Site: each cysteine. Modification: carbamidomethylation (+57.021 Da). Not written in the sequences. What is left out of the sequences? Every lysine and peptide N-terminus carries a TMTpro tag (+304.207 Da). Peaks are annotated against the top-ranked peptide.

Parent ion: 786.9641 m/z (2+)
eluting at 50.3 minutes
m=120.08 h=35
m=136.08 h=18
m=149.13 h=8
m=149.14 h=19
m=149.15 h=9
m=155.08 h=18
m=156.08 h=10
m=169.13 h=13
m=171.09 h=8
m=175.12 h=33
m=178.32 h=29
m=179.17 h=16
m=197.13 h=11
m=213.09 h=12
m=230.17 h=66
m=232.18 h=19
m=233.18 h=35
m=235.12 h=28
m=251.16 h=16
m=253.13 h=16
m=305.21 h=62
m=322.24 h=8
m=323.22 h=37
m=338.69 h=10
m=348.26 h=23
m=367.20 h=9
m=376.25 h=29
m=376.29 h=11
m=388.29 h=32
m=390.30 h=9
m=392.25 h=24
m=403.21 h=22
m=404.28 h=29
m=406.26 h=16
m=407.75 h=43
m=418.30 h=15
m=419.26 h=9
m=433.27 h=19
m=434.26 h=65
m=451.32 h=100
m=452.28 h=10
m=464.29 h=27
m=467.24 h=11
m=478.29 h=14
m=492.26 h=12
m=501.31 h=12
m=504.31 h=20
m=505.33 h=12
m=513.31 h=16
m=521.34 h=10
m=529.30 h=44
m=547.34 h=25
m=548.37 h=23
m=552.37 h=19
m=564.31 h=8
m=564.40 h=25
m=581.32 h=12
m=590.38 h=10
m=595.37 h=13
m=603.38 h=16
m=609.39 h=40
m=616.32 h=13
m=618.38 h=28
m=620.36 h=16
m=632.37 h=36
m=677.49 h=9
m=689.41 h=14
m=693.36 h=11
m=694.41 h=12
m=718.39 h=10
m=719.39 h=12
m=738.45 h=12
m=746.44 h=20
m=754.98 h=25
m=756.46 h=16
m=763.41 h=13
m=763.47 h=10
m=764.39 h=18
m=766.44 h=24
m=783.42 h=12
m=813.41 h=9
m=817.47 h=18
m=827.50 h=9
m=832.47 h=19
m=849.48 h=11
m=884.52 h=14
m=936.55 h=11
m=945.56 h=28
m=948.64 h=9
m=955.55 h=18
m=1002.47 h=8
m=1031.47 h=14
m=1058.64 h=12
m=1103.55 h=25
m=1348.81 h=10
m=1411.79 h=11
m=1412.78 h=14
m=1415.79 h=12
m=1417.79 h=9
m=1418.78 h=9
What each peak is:
120.08	F immonium
305.21	intact tag
406.26	a1
434.26	b1
451.32	y1
547.34	b2
552.37	y2
590.38	a3
609.39	y3
618.38	b3
689.41	b4
738.45	y4-H2O
746.44	b5
756.46	y4
817.47	b6
827.50	y5
884.52	y6
955.55	y7
Peptide call: ELAAGAFGTK
Confidence: firm, 99%
Modifications: only the fixed ones; Chemical formula: C59[13C]14H119N13[15N]4O20; Monoisotopic mass: 1571.9168 Da; Share of listed intensity explained: 27%; From protein: Helicase-like transcription factor (HLTF, Q14527); Location: 979-988; Order not fixed by the main ion series: none

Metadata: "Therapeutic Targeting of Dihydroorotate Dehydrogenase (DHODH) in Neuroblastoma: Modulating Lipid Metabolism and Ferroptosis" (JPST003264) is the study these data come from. The origin of the sample is Homo sapiens. Cells lysed in SDC/SLS phase-transfer buffer, reduced, alkylated, Lys-C/trypsin digested, TMTpro 18-plex labelled, pooled, high-pH reversed-phase fractionated into 8 fractions; nano-LC C18 50 min gradient, Orbitrap Fusion Lumos DDA HCD MS2. Recorded for this sample: strain: SK-N-BE(2)C; material: cells; medium: DMEM with 10% fetal bovine serum; mixed conditions: Regorafenib vs DMSO vehicle, DHODH shRNA knockdown vs LacZ control; fraction: fraction 7. Proteolysis: trypsin. Instrument: Orbitrap Fusion Lumos, HCD.